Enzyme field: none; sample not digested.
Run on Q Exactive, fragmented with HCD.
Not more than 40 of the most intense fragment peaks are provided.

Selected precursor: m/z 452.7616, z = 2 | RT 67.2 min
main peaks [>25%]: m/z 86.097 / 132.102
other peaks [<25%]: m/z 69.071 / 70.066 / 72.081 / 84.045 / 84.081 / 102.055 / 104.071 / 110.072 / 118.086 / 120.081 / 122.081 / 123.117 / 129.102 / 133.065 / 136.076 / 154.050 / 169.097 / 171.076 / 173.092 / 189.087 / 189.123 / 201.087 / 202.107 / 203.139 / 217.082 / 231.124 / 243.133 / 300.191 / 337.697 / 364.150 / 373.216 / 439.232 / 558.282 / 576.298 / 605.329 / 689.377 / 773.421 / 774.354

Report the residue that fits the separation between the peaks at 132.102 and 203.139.
Gap: 71.037 | Match: alanine (A) | Residue mass: 71.037

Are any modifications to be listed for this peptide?
No reportable modification.

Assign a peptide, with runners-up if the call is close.
AEKYLPAL
Reliability: 0.95
Other candidates: none in contention

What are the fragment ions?
imm(P) at 70.066, imm(E-H2O) at 84.045, imm(K-NH3) at 84.081, imm(L/I) at 86.097, imm(E) at 102.055, y1+ at 132.102, imm(Y) at 136.076, int(PA) at 169.097, a2+ at 173.092, b2+ at 201.087, y2+ at 203.139, y3+ at 300.191, b5+ at 605.329, b7+ at 773.421

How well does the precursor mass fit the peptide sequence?
That is an error of +2.3 ppm, since the calculated m/z is 452.7606.

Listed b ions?
b2, b5 and b7.

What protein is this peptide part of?
Tyrosine--tRNA ligase, cytoplasmic (YARS1, P54577), residues 195 to 202.